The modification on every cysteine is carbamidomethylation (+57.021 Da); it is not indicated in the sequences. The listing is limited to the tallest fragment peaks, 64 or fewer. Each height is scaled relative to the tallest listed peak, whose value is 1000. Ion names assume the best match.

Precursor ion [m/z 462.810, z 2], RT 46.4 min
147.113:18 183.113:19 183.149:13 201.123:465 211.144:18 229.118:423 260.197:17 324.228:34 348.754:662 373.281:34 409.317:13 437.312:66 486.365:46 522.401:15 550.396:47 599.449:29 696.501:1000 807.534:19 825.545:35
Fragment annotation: {"y1+": 147.11, "y2+": 260.20, "y3+": 373.28, "y4+": 486.37, "y5+": 599.45, "y6+": 696.50, "y6++": 348.75, "y7+": 825.55, "b2+": 229.12, "y7-H2O+": 807.53, "a2+": 201.12, "int(PL-CO)": 183.15, "int(PL)": 211.14, "int(PLL)": 324.23, "int(PLLL)": 437.31, "int(PLLLL)": 550.40}
Best hit: VEPLLLLK
Probability correct: 0.99
Modified residues: none; Formula: C45H81N9O11; Calculated monoisotopic mass: 923.6056 Da; Share of listed intensity explained: 98%; Bond coverage: 7 of 7

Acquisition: Recorded for this sample: run type: standard. The fragments were produced by HCD. The peptides are synthetic standards.